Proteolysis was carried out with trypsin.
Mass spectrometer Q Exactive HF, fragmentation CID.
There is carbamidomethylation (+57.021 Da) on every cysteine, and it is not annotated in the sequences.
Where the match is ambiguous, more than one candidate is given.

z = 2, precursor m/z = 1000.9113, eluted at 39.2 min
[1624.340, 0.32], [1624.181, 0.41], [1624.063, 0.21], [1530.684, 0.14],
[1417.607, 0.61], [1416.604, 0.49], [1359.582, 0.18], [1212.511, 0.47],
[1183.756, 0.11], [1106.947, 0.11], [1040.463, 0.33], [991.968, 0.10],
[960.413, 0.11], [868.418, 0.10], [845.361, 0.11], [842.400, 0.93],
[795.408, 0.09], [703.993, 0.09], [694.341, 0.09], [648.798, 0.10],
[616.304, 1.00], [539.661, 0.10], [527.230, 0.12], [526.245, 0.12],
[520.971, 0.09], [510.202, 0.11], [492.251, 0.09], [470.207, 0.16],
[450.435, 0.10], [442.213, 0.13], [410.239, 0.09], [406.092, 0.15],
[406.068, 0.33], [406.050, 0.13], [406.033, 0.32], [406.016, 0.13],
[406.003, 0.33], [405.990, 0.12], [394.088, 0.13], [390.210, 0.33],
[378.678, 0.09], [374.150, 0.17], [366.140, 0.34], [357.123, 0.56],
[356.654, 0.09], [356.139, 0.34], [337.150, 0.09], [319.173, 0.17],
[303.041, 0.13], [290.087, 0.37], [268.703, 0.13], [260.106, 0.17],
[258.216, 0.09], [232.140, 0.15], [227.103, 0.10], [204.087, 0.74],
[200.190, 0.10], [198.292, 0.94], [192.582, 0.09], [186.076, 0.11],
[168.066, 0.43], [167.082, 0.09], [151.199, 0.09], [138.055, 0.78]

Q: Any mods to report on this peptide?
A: Yes. Modification entry: phosphorylation on S10.

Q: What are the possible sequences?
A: {"QMNLGFGDES[+79.9663]PEPEASGR": "99%"}

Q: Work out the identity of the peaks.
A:
616.304  y6
842.400  y8
1417.607  y14-H3PO4 iso1
357.123  b3-NH3
1416.604  y14-H3PO4
1212.511  y12-H3PO4
356.139  b3-H2O
1040.463  y10-H3PO4
390.210  y4
1359.582  y13-H3PO4
374.150  b3
260.106  b2
319.173  y3
470.207  b4-NH3
232.140  y2
527.230  b5-NH3
526.245  b5-H2O
845.361  b8-H2O

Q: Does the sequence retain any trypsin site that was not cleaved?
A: Zero missed sites.

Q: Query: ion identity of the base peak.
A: The m/z 616.304 peak is y6, meaning the last 6 residues (PEASGR), charge 1+.

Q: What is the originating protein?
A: Rho GTPase-activating protein 23 (ARHGAP23, Q9P227), residues 508 to 525.

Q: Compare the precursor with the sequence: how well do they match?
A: Taking 1000.9064 as the calculated m/z, the error equals +4.9 ppm.